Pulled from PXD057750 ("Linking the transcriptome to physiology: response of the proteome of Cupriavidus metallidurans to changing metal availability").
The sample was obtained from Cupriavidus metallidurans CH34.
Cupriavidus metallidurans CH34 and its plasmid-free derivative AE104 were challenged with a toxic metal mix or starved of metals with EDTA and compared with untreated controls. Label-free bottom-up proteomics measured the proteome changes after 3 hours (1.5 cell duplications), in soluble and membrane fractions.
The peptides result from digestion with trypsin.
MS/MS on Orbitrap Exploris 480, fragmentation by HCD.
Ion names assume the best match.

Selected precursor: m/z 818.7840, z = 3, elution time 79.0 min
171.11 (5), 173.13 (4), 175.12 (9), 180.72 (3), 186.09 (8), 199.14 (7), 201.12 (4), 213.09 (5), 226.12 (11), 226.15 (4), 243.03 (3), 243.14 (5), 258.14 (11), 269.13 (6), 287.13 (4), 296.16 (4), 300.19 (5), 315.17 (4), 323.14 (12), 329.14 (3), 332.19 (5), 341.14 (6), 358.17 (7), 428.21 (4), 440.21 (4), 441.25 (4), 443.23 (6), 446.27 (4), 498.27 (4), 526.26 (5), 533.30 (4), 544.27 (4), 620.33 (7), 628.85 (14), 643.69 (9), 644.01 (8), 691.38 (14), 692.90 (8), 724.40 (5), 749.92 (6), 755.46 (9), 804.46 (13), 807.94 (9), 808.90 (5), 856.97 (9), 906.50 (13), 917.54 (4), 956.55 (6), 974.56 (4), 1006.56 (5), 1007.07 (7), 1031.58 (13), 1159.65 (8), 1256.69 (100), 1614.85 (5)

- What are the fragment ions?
  - int GL, 171.11
- int TV-CO, 173.13
- y1, 175.12
- int GQ, 186.09
- int VV, 199.14
- int TV, 201.12
- int PGA, 226.12
- int NK, 243.14
- b3, 258.14
- int GQT-H2O, 269.13
- int GQT, 287.13
- int TVV, 300.19
- b4, 315.17
- int DNK, 358.17
- int VVDN, 428.21
- b5, 443.23
- y4, 446.27
- b6-H2O, 526.26
- y5, 533.30
- b6, 544.27
- y6, 620.33
- y14++, 628.85
- y7, 691.38
- y15++, 692.90
- b8-H2O, 724.40
- y16++, 749.92
- y8, 804.46
- y18++, 856.97
- y19++, 906.50
- y9, 917.54
- y10-H2O, 956.55
- y10, 974.56
- y21++, 1006.56
- y11, 1031.58
- y13, 1159.65
- y14, 1256.69

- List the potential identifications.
  SGLGQTVVVDNKPGAGGLIASSTVAR
Conf.: confident
Close rivals: none

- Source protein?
  Extra-cytoplasmic Solute Receptor (bug, Q1LJB2), residues 68 to 93.

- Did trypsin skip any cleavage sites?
  No missed sites.

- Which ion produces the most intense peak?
  The peak at m/z 1256.69 comes from y14, that is, the last 14 residues (PGAGGLIASSTVAR), charge 1+.